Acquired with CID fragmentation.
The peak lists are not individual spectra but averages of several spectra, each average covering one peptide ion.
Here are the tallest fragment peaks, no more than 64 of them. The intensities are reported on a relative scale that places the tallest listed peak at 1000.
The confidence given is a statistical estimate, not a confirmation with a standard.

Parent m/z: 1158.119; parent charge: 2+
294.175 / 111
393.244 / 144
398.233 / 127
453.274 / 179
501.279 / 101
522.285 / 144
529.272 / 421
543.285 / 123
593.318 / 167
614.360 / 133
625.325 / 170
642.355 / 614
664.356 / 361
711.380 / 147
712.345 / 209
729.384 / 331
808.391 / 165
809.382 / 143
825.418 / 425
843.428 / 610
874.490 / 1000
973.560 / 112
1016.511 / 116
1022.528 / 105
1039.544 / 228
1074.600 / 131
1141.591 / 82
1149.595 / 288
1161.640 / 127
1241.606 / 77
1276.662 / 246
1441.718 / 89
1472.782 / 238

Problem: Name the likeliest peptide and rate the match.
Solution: ALVNMISNPVN(deam)STVPIAAEVFK
Estimated confidence: 0.99

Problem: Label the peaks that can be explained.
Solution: 294.175 y2, 393.244 y3, 398.233 b4, 501.279 a5, 522.285 y4, 529.272 b5, 593.318 y5, 614.360 a6, 625.325 b6-NH3, 642.355 b6, 664.356 y6, 711.380 b7-H2O, 729.384 b7, 825.418 b8-H2O, 843.428 b8, 874.490 y8, 973.560 y9, 1016.511 y19²⁺, 1022.528 b10-NH3, 1039.544 b10, 1074.600 y10, 1149.595 p-NH3²⁺, 1161.640 y11, 1241.606 b12, 1276.662 y12, 1441.718 b14, 1472.782 y14

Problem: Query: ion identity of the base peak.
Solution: What appears at m/z 874.490 is y8, namely the last 8 residues (PIAAEVFK), charge 1+.

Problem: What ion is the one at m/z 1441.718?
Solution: m/z 1441.718 is b14: the first 14 residues (ALVNMISNPVNSTV), charge 1+.

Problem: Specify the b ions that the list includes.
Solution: b4, b5, b6, b7, b8, b10, b12 and b14.